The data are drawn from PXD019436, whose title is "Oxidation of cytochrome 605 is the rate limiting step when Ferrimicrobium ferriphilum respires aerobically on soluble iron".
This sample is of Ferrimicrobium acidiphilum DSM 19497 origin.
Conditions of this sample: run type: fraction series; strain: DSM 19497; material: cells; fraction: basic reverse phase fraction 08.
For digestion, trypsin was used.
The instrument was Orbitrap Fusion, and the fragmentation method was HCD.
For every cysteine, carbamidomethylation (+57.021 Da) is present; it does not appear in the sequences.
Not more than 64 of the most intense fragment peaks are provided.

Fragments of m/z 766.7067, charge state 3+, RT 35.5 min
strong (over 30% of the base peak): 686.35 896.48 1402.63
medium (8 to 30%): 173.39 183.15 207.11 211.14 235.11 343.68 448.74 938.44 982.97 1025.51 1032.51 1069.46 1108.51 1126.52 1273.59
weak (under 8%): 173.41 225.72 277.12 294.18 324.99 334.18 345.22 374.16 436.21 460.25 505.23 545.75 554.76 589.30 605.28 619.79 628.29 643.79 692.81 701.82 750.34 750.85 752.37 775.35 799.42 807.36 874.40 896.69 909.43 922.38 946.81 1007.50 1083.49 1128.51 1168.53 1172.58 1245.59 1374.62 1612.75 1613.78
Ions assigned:
183.15 internal-PL-28
207.11 a(2)
211.14 internal-PL
235.11 b(2)
277.12 internal-FE
334.18 b(3)
343.68 y(6)^2+
345.22 y(3)
448.74 y(8)^2+
460.25 y(4)
554.76 b(10)-18^2+
589.30 y(5)
628.29 b(11)-18^2+
686.35 y(6)
692.81 b(12)-18^2+
701.82 b(12)^2+
750.34 b(13)^2+
752.37 b(6)
799.42 y(7)
896.48 y(8)
909.43 y(16)^2+
938.44 b(8)
982.97 y(17)^2+
1007.50 y(9)-18
1025.51 y(9)
1032.51 y(18)^2+
1108.51 b(10)-18
1126.52 b(10)
1172.58 y(10)
1245.59 a(11)
1273.59 b(11)
1374.62 a(12)
1402.63 b(12)
1612.75 b(14)
Assignment: SFVFDRGESTFEPLPEDAVR, probability 99%
Modifications: none
Molecular formula: C103H152N26O34
Calculated monoisotopic mass: 2297.0964 Da
Precursor mass error: +0.8 ppm
Share of listed intensity explained: 83%
Backbone bonds with an ion: 13 of 19
Protein match: AFG1-like ATPase (FEAC_00760, A0A0D8FYH3)
Residues: 233-252
Organism: Ferrimicrobium acidiphilum
Precursor neutral mass: 2297.098 Da